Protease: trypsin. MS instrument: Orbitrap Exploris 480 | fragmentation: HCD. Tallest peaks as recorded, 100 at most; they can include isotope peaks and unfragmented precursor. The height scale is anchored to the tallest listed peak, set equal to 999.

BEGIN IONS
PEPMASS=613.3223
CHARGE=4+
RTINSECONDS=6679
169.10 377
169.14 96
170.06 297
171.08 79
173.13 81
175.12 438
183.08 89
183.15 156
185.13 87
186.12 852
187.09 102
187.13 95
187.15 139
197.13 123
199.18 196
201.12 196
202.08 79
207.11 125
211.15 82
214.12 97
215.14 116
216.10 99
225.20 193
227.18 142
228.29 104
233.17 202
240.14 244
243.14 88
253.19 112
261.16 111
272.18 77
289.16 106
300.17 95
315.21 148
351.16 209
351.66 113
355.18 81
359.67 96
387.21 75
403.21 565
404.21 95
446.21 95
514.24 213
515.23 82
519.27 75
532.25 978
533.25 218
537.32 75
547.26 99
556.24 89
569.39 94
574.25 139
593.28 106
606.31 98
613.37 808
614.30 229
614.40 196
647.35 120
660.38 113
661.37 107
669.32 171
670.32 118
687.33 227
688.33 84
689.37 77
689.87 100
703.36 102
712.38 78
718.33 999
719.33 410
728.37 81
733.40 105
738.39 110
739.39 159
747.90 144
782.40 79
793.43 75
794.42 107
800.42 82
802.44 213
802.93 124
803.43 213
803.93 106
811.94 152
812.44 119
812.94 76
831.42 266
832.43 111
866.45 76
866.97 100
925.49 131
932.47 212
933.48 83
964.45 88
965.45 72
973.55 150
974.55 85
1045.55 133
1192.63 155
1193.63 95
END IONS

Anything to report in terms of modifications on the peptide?
Yes. Present: carbamidomethylation on K10.

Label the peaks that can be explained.
175.12  y1
240.14  b2-H2O
289.16  y2
351.16  y5-NH3^2+
351.66  y5-NH3^2+ M+1
359.67  y5^2+
387.21  internal ISW
403.21  y3
404.21  y3 M+1
514.24  y4-H2O
515.23  y4-NH3
532.25  y4
533.25  y4 M+1
556.24  b5-H2O
574.25  b5
606.31  internal SWK[Carbamidomethyl]F
669.32  b6-H2O
670.32  b6-H2O M+1
687.33  b6
688.33  b6 M+1
689.37  y10^2+
689.87  y10^2+ M+1
703.36  b11^2+
718.33  y5
719.33  y5 M+1
782.40  y11^2+
800.42  b7
831.42  y6
866.97  b14^2+
932.47  y7
1045.55  y8
1192.63  y9
1193.63  y9 M+1

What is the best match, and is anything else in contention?
EKNSDLISWK[Carbamidomethyl]FITLWENNR [fairly confident, 90%]